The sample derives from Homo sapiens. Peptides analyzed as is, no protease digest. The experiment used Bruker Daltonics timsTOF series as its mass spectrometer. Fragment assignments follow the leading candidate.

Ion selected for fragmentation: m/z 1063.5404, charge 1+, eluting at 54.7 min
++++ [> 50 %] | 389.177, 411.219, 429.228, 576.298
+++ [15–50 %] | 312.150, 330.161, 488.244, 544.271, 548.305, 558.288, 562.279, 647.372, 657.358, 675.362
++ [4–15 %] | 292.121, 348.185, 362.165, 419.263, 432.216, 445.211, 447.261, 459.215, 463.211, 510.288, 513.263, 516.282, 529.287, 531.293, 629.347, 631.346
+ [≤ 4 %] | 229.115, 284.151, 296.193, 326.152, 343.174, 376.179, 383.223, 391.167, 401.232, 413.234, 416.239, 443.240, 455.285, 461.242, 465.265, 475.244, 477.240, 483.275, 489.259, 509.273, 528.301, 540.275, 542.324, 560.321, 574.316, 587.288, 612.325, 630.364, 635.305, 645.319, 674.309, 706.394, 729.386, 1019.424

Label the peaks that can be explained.
229.115: b2; 330.161: b3; 348.185: int(TVF); 389.177: y3; 401.232: a4; 411.219: b4-H2O; 429.228: b4; 447.261: int(TVFV); 488.244: y4; 548.305: a5; 558.288: b5-H2O; 576.298: b5; 635.305: y5; 647.372: a6; 657.358: b6-H2O; 675.362: b6

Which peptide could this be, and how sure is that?
DITVFVPSW (confident)